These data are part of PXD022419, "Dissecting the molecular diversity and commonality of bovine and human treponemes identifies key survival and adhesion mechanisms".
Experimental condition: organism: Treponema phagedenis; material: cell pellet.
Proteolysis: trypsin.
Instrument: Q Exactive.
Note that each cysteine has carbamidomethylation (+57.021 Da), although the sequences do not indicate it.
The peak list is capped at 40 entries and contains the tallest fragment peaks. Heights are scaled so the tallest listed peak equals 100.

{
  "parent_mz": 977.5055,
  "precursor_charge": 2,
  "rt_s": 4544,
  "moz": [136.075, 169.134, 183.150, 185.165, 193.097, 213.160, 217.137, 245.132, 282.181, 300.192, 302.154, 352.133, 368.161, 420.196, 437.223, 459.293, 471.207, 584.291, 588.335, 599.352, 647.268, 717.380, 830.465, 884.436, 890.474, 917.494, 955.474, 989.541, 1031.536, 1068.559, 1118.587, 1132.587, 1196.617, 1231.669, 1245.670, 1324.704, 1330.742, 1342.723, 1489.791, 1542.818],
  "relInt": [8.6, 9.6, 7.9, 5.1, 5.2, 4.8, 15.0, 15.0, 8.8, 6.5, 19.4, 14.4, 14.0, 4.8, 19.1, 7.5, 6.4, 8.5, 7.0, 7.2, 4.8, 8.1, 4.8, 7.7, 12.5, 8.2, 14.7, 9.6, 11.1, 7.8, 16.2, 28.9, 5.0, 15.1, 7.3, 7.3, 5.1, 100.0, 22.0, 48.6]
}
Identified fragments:
1342.723: y(12)
1132.587: y(10)
1489.791: y(13)
302.154: b(3)
245.132: b(2)
217.137: a(2)
352.133: int(MGY)
368.161: int(GYF)
1031.536: y(9)
136.075: Imm-Y
917.494: y(8)
717.380: y(6)
459.293: y(4)
1324.704: y(12)-H2O
1245.670: y(11)
588.335: y(5)
830.465: y(7)
Shortlist:
  LMGYFPITNSLEEALQK | 99%
Modified residues: none; Cleavages seen: 12 of 16; Observed mass: 1952.996 Da
Likely also present: VISLPDVLEVYQPEVVR, charge 2, m/z 978.05; its peaks: b(2) 213.160, b(3) 300.192, y(5) 599.352, y(7) 890.474, y(8) 989.541, y(9) 1118.587, y(10) 1231.669, y(11) 1330.742, y(13) 1542.818